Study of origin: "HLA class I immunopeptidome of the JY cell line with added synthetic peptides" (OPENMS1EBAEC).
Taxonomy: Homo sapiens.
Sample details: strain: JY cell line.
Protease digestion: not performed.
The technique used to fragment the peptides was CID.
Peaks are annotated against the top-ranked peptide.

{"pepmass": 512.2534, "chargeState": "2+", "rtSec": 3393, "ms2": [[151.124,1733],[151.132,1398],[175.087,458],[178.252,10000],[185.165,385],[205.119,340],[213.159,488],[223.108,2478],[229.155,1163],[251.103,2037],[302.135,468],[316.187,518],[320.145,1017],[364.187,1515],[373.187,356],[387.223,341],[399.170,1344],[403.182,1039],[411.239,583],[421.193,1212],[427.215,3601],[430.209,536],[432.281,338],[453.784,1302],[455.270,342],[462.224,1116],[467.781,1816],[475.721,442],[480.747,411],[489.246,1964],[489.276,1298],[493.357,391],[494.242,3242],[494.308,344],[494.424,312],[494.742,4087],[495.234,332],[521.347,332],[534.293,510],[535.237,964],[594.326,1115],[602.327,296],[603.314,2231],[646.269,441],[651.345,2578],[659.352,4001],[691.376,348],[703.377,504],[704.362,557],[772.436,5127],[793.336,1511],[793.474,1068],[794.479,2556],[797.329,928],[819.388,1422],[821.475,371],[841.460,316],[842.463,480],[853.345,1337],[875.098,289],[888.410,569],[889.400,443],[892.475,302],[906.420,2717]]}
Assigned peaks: {"205.12": "y2 +SV", "320.15": "y3 +D", "421.19": "y4 +T", "535.24": "y5 +N", "213.16": "b2 +VL", "489.28": "b4 +FE", "603.31": "b5 +N", "704.36": "b6 +T", "819.39": "b7 +D", "906.42": "b8 +S", "302.14": "y3-H2O", "403.18": "y4-H2O", "646.27": "y6-H2O", "793.34": "y7-H2O", "888.41": "b8-H2O", "889.40": "b8-NH3", "185.17": "a2"}
Top candidate: VLFENTDSV, 99%
Molecular formula: C45H70N10O17 | Monoisotopic mass: 1022.4920 Da | Error: +0.2 ppm | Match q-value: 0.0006 | Measured neutral mass: 1022.492 Da | Stretches of unproven order: V1-L2, F3-E4